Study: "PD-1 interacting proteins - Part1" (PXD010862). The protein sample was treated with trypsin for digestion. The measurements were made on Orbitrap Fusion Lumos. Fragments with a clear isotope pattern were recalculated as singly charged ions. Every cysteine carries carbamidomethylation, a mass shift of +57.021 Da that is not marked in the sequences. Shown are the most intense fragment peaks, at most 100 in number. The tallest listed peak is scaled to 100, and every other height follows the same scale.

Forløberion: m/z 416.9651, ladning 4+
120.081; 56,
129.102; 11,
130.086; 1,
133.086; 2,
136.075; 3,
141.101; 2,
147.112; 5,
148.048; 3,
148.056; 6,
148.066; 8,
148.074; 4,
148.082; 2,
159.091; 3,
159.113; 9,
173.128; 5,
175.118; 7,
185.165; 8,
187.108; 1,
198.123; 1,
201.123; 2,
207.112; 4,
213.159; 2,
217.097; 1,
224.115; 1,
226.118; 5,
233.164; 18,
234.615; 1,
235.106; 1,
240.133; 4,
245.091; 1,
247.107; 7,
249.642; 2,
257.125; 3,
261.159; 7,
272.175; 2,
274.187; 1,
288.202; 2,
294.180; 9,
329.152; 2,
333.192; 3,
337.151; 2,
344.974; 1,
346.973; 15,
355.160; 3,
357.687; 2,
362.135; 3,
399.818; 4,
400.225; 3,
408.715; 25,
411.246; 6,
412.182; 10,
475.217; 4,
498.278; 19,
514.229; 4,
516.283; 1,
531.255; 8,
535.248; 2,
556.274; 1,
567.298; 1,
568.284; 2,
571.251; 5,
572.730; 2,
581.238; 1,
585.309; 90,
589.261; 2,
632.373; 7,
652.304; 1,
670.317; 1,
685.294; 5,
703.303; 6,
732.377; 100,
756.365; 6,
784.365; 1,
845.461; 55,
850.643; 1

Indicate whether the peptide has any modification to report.
No modifications to list.

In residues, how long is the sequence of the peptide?
Residues: 15.

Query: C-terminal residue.
Arginine, R.

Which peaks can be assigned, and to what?
175.12 [y1+ +R], 274.19 [y2+ +V], 411.25 [y3+ +H], 498.28 [y4+ +S], 249.64 [y4++], 585.31 [y5+ +S], 732.38 [y6+ +F], 845.46 [y7+ +L], 516.28 [y9++ +SV], 567.30 [y5-H2O+], 568.28 [y5-NH3+], 357.69 [y6-H2O++], 240.13 [b2-H2O+], 355.16 [b3-H2O+], 412.18 [b4-H2O+], 703.30 [b7-H2O+], 159.11 [internal SV-CO], 185.17 [internal VL-CO], 187.11 [internal SV], 207.11 [internal FS-CO], 213.16 [internal VL], 217.10 [internal FS-H2O], 233.16 [internal LF-CO], 235.11 [internal FS], 261.16 [internal LF], 120.08 [immonium F]

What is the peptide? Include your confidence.
EKDGFGSVLFSSHVR (0.99)

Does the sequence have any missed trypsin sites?
Yes; the enzyme missed 1, after K2.

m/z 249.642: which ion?
m/z 249.642 is due to y4++, that is, the last 4 residues (SHVR), charge 2+.